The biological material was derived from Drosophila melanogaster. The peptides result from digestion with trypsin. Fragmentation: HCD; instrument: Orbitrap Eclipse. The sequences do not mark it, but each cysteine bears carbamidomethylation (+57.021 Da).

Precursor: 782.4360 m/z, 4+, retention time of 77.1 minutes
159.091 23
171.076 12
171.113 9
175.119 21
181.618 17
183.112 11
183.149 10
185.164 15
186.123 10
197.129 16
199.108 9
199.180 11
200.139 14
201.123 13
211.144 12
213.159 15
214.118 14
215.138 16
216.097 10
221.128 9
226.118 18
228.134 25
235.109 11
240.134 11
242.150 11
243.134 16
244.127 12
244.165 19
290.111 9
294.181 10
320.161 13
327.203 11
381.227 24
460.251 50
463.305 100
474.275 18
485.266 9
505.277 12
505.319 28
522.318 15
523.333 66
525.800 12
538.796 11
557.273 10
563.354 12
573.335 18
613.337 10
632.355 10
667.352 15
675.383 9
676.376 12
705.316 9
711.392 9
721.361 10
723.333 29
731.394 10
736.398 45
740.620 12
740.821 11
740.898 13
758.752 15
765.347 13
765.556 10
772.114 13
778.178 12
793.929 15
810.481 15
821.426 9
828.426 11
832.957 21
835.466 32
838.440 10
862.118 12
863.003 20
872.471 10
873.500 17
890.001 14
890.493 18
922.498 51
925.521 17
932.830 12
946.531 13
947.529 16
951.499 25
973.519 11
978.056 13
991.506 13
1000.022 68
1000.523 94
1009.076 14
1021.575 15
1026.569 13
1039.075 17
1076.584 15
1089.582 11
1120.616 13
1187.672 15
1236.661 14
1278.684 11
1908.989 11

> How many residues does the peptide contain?
Its length is 27 residues.

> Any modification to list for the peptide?
No, there is none to report.

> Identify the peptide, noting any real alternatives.
VNIDRVLHEFKELALLADKSVYLPSTR (confident)

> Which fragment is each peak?
175.119 y1, 186.123 a2, 214.118 b2, 327.203 b3, 460.251 y4, 474.275 b8 2+, 525.800 y9 2+, 538.796 b9 2+, 573.335 y5, 676.376 b11 2+, 736.398 y6, 740.898 b12 2+, 778.178 parent-NH3 4+, 810.481 b7, 832.957 b14 2+, 835.466 y7, 922.498 y8, 1039.075 b18 2+, 1076.584 b9, 1236.661 y11

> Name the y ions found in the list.
y1, y4, y5, y6, y7, y8, y9 and y11.

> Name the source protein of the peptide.
LD30155p (lost, Q9VN21), residues 88 to 114.

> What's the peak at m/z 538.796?
At m/z 538.796 the ion is b9 2+, which denotes the first 9 residues (VNIDRVLHE), charge 2+.